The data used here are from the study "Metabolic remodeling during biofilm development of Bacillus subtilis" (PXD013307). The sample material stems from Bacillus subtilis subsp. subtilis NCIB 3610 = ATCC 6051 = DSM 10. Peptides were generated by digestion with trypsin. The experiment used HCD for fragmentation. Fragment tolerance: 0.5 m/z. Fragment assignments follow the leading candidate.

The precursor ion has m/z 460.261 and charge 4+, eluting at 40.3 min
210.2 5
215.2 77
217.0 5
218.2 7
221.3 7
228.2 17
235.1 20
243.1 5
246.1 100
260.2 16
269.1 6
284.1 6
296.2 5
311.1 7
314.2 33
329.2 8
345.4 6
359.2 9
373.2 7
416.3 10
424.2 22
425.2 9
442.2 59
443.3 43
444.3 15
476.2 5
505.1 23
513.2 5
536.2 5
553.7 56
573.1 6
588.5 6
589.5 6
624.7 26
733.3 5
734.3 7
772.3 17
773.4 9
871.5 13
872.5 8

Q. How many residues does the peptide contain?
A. Number of residues: 19.

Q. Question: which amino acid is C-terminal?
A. Residue: lysine (K).

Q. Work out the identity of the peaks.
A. 260.2: y2, 444.3: y4, 772.3: y8, 871.5: y9, 505.1: y10 2+, 553.7: y11 2+, 624.7: y13 2+, 215.2: b2, 243.1: y2-NH3, 442.2: b5-H2O, 773.4: y8 isotope, 872.5: y9 isotope

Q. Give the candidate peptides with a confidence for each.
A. LTGTSMAAPHVSGALALIK - almost certain, 99%

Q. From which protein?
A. Major intracellular serine protease (isp, P11018), residues 242 to 260.

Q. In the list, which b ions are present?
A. b2.